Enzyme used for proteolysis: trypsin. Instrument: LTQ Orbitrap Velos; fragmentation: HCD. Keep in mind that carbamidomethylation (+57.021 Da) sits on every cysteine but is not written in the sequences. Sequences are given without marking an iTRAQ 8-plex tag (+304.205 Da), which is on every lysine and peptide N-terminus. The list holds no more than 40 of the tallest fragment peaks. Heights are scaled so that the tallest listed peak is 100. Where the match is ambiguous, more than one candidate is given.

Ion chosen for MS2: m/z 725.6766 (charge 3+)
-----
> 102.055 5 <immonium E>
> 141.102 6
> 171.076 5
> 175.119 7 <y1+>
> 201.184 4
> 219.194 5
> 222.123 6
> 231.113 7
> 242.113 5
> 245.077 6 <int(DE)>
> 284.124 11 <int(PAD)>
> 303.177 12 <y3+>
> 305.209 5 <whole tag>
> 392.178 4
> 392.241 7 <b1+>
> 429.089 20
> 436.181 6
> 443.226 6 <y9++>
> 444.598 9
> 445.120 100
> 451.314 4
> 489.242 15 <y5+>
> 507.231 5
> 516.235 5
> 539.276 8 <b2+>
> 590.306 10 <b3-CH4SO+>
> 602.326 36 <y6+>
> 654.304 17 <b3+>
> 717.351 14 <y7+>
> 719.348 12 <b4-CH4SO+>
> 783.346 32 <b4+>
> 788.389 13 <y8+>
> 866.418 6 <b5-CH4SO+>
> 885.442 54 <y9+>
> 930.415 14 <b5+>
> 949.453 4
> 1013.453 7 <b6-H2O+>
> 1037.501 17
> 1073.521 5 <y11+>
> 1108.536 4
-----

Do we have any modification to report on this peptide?
Yes. The peptide carries the following: oxidation on M2.

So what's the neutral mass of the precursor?
Multiplying (m/z − 1.00728) by 3 gives a neutral mass of 2174.008 Da.

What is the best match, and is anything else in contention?
SM[+15.9949]DEFTASTPADLGEAGR
Confidence: 0.99
Other possibilities: none in contention

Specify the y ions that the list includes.
y1, y3, y5, y6, y7, y8, y9 and y11.